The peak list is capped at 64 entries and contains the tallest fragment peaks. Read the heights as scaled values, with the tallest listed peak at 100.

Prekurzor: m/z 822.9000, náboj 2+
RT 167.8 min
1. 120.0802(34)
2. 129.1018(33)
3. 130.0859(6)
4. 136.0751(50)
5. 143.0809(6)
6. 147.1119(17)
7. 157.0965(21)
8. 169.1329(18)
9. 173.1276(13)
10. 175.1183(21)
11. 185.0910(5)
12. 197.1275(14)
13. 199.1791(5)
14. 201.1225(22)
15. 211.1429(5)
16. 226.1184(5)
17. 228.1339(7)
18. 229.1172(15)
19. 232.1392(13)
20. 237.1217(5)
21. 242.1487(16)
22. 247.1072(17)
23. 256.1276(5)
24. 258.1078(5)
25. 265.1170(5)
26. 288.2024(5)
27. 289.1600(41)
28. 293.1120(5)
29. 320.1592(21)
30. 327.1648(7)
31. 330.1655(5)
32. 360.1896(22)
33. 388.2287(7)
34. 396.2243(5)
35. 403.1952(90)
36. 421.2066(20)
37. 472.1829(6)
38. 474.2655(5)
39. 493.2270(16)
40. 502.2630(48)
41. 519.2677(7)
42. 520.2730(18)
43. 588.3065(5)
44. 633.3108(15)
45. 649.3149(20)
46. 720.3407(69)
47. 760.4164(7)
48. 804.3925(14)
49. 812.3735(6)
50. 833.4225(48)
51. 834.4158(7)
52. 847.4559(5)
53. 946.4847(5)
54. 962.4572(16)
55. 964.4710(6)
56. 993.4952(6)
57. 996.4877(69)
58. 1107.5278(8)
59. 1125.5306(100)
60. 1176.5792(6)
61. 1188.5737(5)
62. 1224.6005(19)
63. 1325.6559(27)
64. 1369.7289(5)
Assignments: 175.1183 [y1 +R], 232.1392 [y2 +G], 289.1600 [y3 +G], 388.2287 [y4 +V], 519.2677 [y5 +M], 633.3108 [y6 +N], 720.3407 [y7 +S], 833.4225 [y8 +L], 996.4877 [y9 +Y], 1125.5306 [y10 +E], 1224.6005 [y11 +V], 1325.6559 [y12 +T], 157.0965 [b1 +(carb)-L], 320.1592 [b2 +Y], 421.2066 [b3 +T], 520.2730 [b4 +V], 649.3149 [b5 +E], 812.3735 [b6 +Y], 1107.5278 [y10-H2O], 403.1952 [b3-H2O], 502.2630 [b4-H2O], 129.1018 [a1], 173.1276 [internal-TV-CO], 201.1225 [internal-TV], 229.1172 [internal-VE], 237.1217 [internal-YT-CO], 247.1072 [internal-YT-H2O], 265.1170 [internal-YT], 293.1120 [internal-EY], 330.1655 [internal-TVE], 493.2270 [internal-YTVE], 136.0751 [imm(Y)]
Likeliest peptide: (carb)-LYTVEYLSNMVGGR
Conf.: very high
Not ruled out: none
Precursor mass error: -7.5 ppm; Matched intensity: 76%; Taxon: Homo sapiens; Precursor neutral mass: 1643.785 Da; Order not fixed by the main ion series: none

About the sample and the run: Organism(s): Homo sapiens. The enzyme used for digestion was trypsin. The technique used to fragment the peptides was HCD.